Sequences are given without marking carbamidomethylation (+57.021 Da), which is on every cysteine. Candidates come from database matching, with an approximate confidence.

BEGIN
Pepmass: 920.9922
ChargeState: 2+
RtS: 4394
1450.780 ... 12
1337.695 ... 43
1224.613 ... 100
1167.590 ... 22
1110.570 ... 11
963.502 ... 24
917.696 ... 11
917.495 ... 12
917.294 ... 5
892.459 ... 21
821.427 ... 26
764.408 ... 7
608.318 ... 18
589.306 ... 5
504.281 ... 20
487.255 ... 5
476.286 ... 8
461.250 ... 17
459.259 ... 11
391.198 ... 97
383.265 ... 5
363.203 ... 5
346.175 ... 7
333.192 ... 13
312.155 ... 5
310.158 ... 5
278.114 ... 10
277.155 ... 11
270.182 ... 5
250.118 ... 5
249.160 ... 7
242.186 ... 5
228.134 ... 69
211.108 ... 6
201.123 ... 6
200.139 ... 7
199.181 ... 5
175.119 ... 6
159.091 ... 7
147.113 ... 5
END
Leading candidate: INYLIGGFAAGGVFGAWK
Confidence in the match: confident
Alternatives: -
Elemental formula: C90H129N21O21
Theoretical neutral mass: 1839.9672 Da
Error: +1.4 ppm
Neutral mass: 1839.970 Da
Ions assigned: 147.113 = y1 | 159.091 = Imm-W | 200.139 = a2 | 211.108 = b2-NH3 | 228.134 = b2 | 249.160 = internal YL-CO | 250.118 = internal NY-CO | 277.155 = internal YL | 278.114 = internal NY | 333.192 = y2 | 363.203 = a3 | 391.198 = b3 | 461.250 = y4 | 476.286 = a4 | 487.255 = b4-NH3 | 504.281 = b4 | 608.318 = y5 | 764.408 = y7 | 821.427 = y8 | 892.459 = y9 | 963.502 = y10 | 1110.570 = y11 | 1167.590 = y12 | 1224.613 = y13 | 1337.695 = y14 | 1450.780 = y15

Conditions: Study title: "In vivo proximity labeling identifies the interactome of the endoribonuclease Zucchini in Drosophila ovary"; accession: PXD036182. Sampled organism(s): Drosophila melanogaster. Recorded for this sample: material: ovary; genotype: transgenic Zucchini-TurboID; treatment: bait: Zucchini-TurboID; extract: streptavidin-enriched biotinylated peptides. Peptides were generated by digestion with trypsin. The fragmentation method was HCD, and the measurements were made on Orbitrap Eclipse.